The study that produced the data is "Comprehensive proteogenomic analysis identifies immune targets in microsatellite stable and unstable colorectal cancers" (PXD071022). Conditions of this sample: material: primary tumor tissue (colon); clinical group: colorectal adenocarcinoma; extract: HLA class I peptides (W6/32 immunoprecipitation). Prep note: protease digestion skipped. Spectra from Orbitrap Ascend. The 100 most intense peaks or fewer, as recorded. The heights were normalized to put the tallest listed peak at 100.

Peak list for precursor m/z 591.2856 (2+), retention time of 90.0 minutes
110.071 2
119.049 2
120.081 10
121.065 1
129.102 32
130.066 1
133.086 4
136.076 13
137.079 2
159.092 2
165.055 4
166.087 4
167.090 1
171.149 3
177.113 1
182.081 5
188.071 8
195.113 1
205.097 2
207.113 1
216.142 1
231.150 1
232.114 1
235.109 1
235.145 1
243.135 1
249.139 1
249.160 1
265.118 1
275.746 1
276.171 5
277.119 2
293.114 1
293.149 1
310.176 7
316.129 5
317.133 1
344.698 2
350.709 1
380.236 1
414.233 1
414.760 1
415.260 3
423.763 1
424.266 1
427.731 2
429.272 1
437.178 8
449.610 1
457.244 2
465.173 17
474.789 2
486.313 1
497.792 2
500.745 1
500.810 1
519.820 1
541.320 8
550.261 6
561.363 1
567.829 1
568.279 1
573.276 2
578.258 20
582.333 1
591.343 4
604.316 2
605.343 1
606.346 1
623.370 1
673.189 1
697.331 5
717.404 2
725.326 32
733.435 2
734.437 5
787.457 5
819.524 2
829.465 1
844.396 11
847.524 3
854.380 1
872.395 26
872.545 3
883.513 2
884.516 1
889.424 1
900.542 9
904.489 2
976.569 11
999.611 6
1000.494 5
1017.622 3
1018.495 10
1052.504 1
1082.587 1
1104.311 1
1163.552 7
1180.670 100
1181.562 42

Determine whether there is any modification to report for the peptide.
Yes. On the peptide: cyclisation to pyroglutamate on the N-terminus.

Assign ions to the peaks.
182.081 y1 +Y, 310.176 y2 +K, 457.244 y3 +F, 604.316 y4 +F, 717.404 y5 +L, 427.731 y6^2+ +H, 465.173 b4, 578.258 b5 +L, 725.326 b6 +F, 872.395 b7 +F, 1000.494 b8 +K, 500.745 b8^2+, 293.149 y2-NH3, 854.380 b7-H2O, 437.178 a4, 550.261 a5, 697.331 a6, 844.396 a7, 1181.562 prec, 110.071 H immonium, 120.081 F immonium, 136.076 Y immonium, 137.079 Y immonium isotope

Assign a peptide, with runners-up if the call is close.
[-17.0265]-QTDHLFFKY
Match confidence: 99%
Runners-up: none

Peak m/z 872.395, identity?
m/z 872.395 is b7: the first 7 residues (QTDHLFF), charge 1+.

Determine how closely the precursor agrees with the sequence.
The theoretical value, m/z 591.2849, yields a relative error of +1.1 ppm.